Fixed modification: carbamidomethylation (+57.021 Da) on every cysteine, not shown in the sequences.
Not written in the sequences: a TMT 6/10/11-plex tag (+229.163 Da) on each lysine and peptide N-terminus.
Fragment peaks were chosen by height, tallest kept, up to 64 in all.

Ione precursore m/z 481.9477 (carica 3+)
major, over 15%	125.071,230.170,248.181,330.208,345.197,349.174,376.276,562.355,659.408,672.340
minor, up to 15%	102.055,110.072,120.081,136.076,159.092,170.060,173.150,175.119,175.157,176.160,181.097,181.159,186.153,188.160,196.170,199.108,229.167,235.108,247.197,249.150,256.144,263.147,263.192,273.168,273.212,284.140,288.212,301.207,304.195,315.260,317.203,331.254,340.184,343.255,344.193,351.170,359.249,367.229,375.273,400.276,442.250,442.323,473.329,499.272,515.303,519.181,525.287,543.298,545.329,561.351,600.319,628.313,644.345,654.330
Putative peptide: DPTEIPWK
Conf.: high
Competing matches: none
Mods: only the fixed ones | Elemental formula: C62[13C]8H108N12[15N]2O18 | Calculated mass: 1442.8175 Da | Intensity explained: 66% | Bond coverage: 7 of 7 | Protein: Glyceraldehyde 3-phosphate dehydrogenase NAD(P) binding domain-containing protein (EMIHUDRAFT_421124, R1F431) | Neutral mass: 1442.821 Da | Order not shown by the fragments: none
Explained peaks: {"imm. E": 102.055, "imm. W": 159.092, "int PT-H2O": 181.097, "int PT": 199.108, "tag ion": 230.170, "int PW-CO": 256.144, "y2-NH3^2": 273.168, "int PW": 284.140, "a1": 317.203, "y3^2": 330.208, "int EIP": 340.184, "b1": 345.197, "y1-NH3": 359.249, "y1": 376.276, "b2": 442.250, "a3": 515.303, "b3-H2O": 525.287, "b3": 543.298, "y2-NH3": 545.329, "y2": 562.355, "a4": 644.345, "b4-H2O": 654.330, "y3": 659.408, "b4": 672.340}

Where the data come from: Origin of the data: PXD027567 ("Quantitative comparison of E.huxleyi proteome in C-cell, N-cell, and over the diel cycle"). In terms of species, the sample is from Emiliania huxleyi. Peptides were generated by digestion with trypsin. Which instrument and fragmentation? Q Exactive HF and HCD.